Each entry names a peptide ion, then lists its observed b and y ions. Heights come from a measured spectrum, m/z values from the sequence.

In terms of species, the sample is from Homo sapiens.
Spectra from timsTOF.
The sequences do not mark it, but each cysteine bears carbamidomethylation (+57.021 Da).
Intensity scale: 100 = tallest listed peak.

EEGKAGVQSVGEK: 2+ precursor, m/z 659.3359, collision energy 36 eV
276.155	100	y2
519.277	85	y5
746.404	35	y7
799.394	34	b8
874.463	74	y9
886.427	46	b9
985.495	42	b10
1042.516	72	b11

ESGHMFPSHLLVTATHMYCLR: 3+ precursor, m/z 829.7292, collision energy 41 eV
288.203	80	y2
448.234	18	y3
505.711	100	b9^2
526.244	88	y8^2
542.203	60	b5
562.253	75	b10^2
611.297	16	y4
618.795	91	b11^2
668.329	72	b12^2
689.271	56	b6
739.386	98	y12^2
742.337	61	y5
807.916	30	y13^2
873.356	29	b8
899.958	60	y15^2
973.492	52	y16^2
1010.415	29	b9
1039.013	59	y17^2
1100.492	77	b19^2
1123.499	23	b10
1152.529	47	y9
1251.597	39	y10

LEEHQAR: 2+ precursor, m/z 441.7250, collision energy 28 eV
374.215	89	y3
511.274	75	y4
637.294	31	b5
640.316	100	y5
708.331	20	b6
769.359	42	y6

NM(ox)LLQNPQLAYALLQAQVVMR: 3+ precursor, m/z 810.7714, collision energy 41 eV
375.170	100	b3
488.254	50	b4
632.355	51	y5
703.392	52	y6
730.355	47	b6
831.451	47	y7
944.535	9	y8
955.467	9	b8
1057.619	41	y9
1291.719	21	y11

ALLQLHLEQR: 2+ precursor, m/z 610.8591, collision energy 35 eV
298.213	50	b3
303.178	63	y2
426.271	32	b4
432.220	41	y3
539.355	21	b5
545.304	52	y4
676.414	36	b6
682.363	100	y5
789.498	38	b7
795.447	54	y6
923.506	25	y7
1036.590	73	y8

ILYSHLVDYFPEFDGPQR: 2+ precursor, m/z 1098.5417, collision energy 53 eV
457.252	90	y4
614.330	87	b5
727.414	80	b6
826.482	38	b7
848.390	100	y7
945.442	24	y8
1092.511	10	y9
1104.572	35	b9
1255.574	33	y10

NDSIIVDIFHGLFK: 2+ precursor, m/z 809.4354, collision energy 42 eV
230.077	90	b2
294.181	55	y2
317.109	100	b3
430.193	95	b4
464.287	67	y4
543.277	64	b5
601.346	62	y5
748.414	71	y6
757.373	99	b7
861.498	34	y7
976.525	99	y8
1075.594	99	y9
1188.678	56	y10
1301.762	30	y11
1324.690	67	b12

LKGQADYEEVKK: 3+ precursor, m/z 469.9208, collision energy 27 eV
275.208	100	y2
374.276	55	y3
498.303	27	b5
503.319	75	y4
583.788	76	y10^2
613.330	52	b6
632.361	67	y5
647.836	77	y11^2
776.394	43	b7
910.452	21	y7
981.489	10	y8
1034.479	21	b9

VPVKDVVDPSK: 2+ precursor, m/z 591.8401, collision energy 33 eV
197.128	24	b2
234.145	25	y2
331.198	100	y3
424.292	23	b4
446.225	22	y4
539.319	18	b5
545.293	28	y5
638.387	51	b6
644.361	35	y6
737.456	27	b7
759.388	87	y7
852.483	66	b8
887.483	25	y8
949.535	10	b9
986.552	33	y9
1036.567	3	b10
1083.604	26	y10

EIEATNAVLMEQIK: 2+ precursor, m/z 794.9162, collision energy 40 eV
372.177	70	b3
517.298	100	y4
648.339	93	y5
761.423	63	y6
860.491	55	y7
931.528	73	y8
1045.571	36	y9
1146.619	41	y10
1217.656	19	y11
1346.698	60	y12